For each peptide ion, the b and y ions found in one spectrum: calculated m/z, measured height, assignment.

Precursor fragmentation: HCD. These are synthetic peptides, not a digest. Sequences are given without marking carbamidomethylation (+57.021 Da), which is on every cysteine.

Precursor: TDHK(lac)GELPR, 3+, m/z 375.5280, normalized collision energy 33
136.5895(57) [y2 2+]; 175.1190(974) [y1];
217.0819(25) [b2]; 272.1717(1000) [y2];
306.1428(20) [b5 2+]; 354.1408(130) [b3];
385.2558(322) [y3]; 454.7511(90) [y7 2+];
512.2645(46) [y8 2+]; 514.2984(98) [y4];
554.2569(54) [b4]; 571.3198(489) [y5];
611.2784(100) [b5]; 740.3210(66) [b6];
771.4359(324) [y6]

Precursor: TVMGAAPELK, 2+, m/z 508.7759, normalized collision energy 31
147.1128(936) [y1]; 201.1234(785) [b2];
260.1969(1000) [y2]; 332.1638(6) [b3];
343.1976(61) [y7 2+]; 389.2395(212) [y3];
408.7178(22) [y8 2+]; 458.2520(27) [y9 2+];
460.2224(131) [b5]; 486.2922(497) [y4];
557.3293(28) [y5]; 628.3123(96) [b7];
628.3665(108) [y6]; 685.3879(273) [y7];
757.3549(34) [b8]; 816.4284(542) [y8];
870.4390(79) [b9]

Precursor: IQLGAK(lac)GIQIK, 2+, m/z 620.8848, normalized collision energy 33
147.1128(149) [y1]; 242.1499(874) [b2];
260.1969(77) [y2]; 355.2340(79) [b3];
379.7422(33) [y6 2+]; 388.2554(149) [y3];
412.2554(46) [b4]; 415.2607(23) [y7 2+];
443.7715(25) [y8 2+]; 483.2926(12) [b5];
500.3135(64) [y9 2+]; 501.3395(47) [y4];
558.3610(330) [y5]; 564.3428(17) [y10 2+];
683.4086(15) [b6]; 740.4301(129) [b7];
758.4771(206) [y6]; 829.5142(135) [y7];
853.5142(54) [b8]; 886.5356(782) [y8];
999.6197(1000) [y9]; 1127.6783(31) [y10]

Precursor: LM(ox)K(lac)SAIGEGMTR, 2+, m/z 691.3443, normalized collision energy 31
175.1190(203) [y1]; 261.1267(497) [b2];
276.1666(62) [y2]; 382.1920(4) [y7 2+];
407.2071(28) [y3]; 417.7105(8) [y8 2+];
461.2428(204) [b3]; 464.2286(263) [y4];
488.2444(15) [b9 2+]; 548.2748(77) [b4];
561.2846(33) [y10 2+]; 593.2712(95) [y5];
619.3120(78) [b5]; 634.8023(103) [y11 2+];
650.2927(844) [y6]; 732.3961(11) [b6];
763.3767(419) [y7]; 789.4175(12) [b7];
834.4138(560) [y8]; 921.4459(881) [y9];
1106.5221(11) [b10]; 1121.5619(1000) [y10];
1207.5697(2) [b11]; 1268.5973(7) [y11]

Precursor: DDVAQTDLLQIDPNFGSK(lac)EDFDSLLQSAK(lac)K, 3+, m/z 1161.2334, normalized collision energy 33
147.1128(401) [y1]; 330.1296(664) [b3];
347.2289(1000) [y2]; 401.1667(429) [b4];
418.2660(315) [y3]; 505.2980(819) [y4];
529.2253(227) [b5]; 633.3566(749) [y5];
745.2999(312) [b7]; 746.4407(740) [y6];
858.3840(547) [b8]; 946.5568(530) [y8];
971.4680(268) [b9]; 1061.5837(455) [y9];
1078.0314(524) [y18 2+]; 1208.6521(270) [y10];
1323.6791(480) [y11]; 1452.7217(611) [y12];
1796.8912(253) [y15]

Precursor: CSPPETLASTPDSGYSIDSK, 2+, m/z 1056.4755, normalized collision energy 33
147.1128(89) [y1]; 234.1448(454) [y2];
248.0699(75) [b2]; 345.1227(117) [b3];
349.1718(270) [y3]; 462.2558(89) [y4];
549.2878(248) [y5]; 672.2657(63) [b6];
712.3512(74) [y6]; 769.3727(113) [y7];
785.3498(60) [b7]; 856.3869(317) [b8];
856.4047(317) [y8]; 884.4178(45) [y17 2+];
932.9442(1000) [y18 2+]; 971.4316(32) [y9];
1068.4844(708) [y10]; 1169.5321(225) [y11];
1256.5464(364) [b12]; 1256.5641(364) [y12];
1327.6012(327) [y13]; 1440.6853(154) [y14];
1541.7329(114) [y15]; 1767.8284(80) [y17];
1864.8811(32) [y18]

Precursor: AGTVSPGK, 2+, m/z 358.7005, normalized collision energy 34
129.0659(591) [b2]; 147.1128(1000) [y1];
204.1343(217) [y2]; 230.1135(45) [b3];
301.1870(355) [y3]; 329.1819(77) [b4];
388.2191(373) [y4]; 487.2875(62) [y5]

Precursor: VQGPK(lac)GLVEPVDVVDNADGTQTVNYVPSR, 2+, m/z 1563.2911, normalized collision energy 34
175.1190(213) [y1]; 228.1343(105) [b2];
359.2037(1000) [y3]; 458.2722(153) [y4];
621.3355(155) [y5]; 735.3784(132) [y6];
935.4945(150) [y8]; 1221.6222(587) [y11];
1521.7292(178) [y14]; 1636.7561(121) [y15]

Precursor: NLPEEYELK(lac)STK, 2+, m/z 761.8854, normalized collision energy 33
147.1128(99) [y1]; 228.1343(169) [b2];
248.1605(64) [y2]; 325.1870(42) [b3];
335.1925(223) [y3]; 470.7529(11) [y7 2+];
535.2742(22) [y8 2+]; 535.3086(261) [y4];
648.3219(820) [y10 2+]; 648.3926(268) [y5];
777.4352(240) [y6]; 940.4986(469) [y7];
1069.5411(647) [y8]; 1198.5837(480) [y9];
1295.6366(1000) [y10]

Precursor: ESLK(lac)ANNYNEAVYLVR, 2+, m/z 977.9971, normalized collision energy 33
175.1190(512) [y1]; 217.0819(137) [b2];
274.1874(118) [y2]; 330.1660(155) [b3];
387.2714(118) [y3]; 550.3348(335) [y4];
601.3192(57) [b5]; 649.4032(153) [y5];
720.4403(327) [y6]; 849.4828(116) [y7];
963.5258(407) [y8]; 1126.5891(424) [y9];
1240.6321(309) [y10]; 1354.6750(760) [y11];
1425.7122(1000) [y12]; 1625.8282(167) [y13]

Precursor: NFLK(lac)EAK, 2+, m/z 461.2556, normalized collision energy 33
147.1128(201) [y1]; 218.1499(355) [y2];
262.1186(174) [b2]; 274.1579(5) [y4 2+];
330.7000(29) [y5 2+]; 347.1925(243) [y3];
375.2027(97) [b3]; 404.2342(32) [y6 2+];
547.3086(917) [y4]; 660.3926(1000) [y5];
704.3614(26) [b5]; 807.4611(112) [y6]

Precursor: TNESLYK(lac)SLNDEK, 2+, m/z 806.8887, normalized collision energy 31
147.1128(362) [y1]; 216.0979(1000) [b2];
345.1405(364) [b3]; 391.1823(262) [y3];
432.1725(195) [b4]; 505.2253(421) [y4];
534.7640(104) [y8 2+]; 545.2566(95) [b5];
611.8011(61) [b10 2+]; 618.3093(313) [y5];
669.3146(37) [b11 2+]; 705.3414(717) [y6];
756.3648(35) [y12 2+]; 905.4575(408) [y7];
1068.5208(981) [y8]; 1108.5521(81) [b9];
1181.6049(360) [y9]; 1268.6368(283) [y10];
1397.6794(97) [y11]; 1511.7224(23) [y12]